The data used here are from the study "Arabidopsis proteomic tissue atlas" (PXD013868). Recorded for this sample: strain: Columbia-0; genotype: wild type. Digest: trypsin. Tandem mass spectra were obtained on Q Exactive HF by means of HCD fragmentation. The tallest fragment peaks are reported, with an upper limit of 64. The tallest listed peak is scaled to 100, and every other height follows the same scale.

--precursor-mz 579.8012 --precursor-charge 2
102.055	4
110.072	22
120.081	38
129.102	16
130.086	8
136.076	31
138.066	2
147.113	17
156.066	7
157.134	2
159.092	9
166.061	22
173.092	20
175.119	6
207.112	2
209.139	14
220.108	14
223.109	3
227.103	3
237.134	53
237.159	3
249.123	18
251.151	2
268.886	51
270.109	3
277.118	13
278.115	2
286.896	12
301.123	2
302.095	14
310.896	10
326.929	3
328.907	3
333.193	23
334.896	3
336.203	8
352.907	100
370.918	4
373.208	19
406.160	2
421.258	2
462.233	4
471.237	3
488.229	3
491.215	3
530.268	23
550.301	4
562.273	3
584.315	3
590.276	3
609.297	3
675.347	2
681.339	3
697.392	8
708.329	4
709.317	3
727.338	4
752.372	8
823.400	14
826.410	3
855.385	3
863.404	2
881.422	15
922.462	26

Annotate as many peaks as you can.
147.113 y1 +K, 333.193 y2 +W, 462.233 y3 +E, 609.297 y4 +F, 823.400 y6 +DV, 922.462 y7 +V, 530.268 y8++ +H, 237.134 b2 +VH, 336.203 b3 +V, 550.301 b5 +DV, 826.410 b7 +FE, 129.102 y1-H2O, 130.086 y1-NH3, 209.139 a2, 491.215 DVFE internal, 102.055 imm(E), 110.072 imm(H), 120.081 imm(F), 159.092 imm(W)

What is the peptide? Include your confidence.
VHVDVFEWK (99%)

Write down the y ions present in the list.
y1, y2, y3, y4, y6, y7 and y8.

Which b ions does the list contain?
b2, b3, b5 and b7.